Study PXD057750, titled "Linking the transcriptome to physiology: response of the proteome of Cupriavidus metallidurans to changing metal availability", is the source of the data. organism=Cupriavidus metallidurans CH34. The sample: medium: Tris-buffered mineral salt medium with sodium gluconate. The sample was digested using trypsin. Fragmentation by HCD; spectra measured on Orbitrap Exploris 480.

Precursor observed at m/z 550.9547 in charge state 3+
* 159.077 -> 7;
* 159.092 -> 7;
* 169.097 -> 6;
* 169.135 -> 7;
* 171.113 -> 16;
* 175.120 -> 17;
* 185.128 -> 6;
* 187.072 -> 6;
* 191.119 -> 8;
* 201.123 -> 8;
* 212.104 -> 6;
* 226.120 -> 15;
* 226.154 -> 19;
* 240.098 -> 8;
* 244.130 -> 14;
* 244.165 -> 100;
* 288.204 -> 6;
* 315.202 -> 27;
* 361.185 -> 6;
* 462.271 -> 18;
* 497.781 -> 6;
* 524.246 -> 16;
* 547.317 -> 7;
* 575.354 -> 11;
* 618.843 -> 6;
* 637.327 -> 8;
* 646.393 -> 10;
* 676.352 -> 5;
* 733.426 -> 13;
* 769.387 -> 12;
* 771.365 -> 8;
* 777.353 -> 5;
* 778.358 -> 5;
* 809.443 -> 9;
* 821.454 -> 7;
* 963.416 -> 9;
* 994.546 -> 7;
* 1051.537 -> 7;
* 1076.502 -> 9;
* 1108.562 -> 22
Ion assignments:
159.077	SA internal
169.097	AP internal
171.113	b2
185.128	AL internal
187.072	GE internal
226.154	y2-H2O
244.130	DK internal
244.165	y2
315.202	y3
462.271	y4
497.781	y10^2
575.354	y5
618.843	y13^2
646.393	y6
676.352	y14^2
733.426	y7
769.387	y16^2
771.365	b9
994.546	y10
1051.537	y11
1076.502	b12
1108.562	y12
Sequence: IGEDKGGGGFSALFAPK - very strong
Formula: C75H115N19O23 | Monoisotopic mass: 1649.8413 Da | Share of listed intensity explained: 68% | Bond coverage: 14 of 16 | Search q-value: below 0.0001 | Protein's organism: Cupriavidus metallidurans | Order not fixed by the main ion series: P16-K17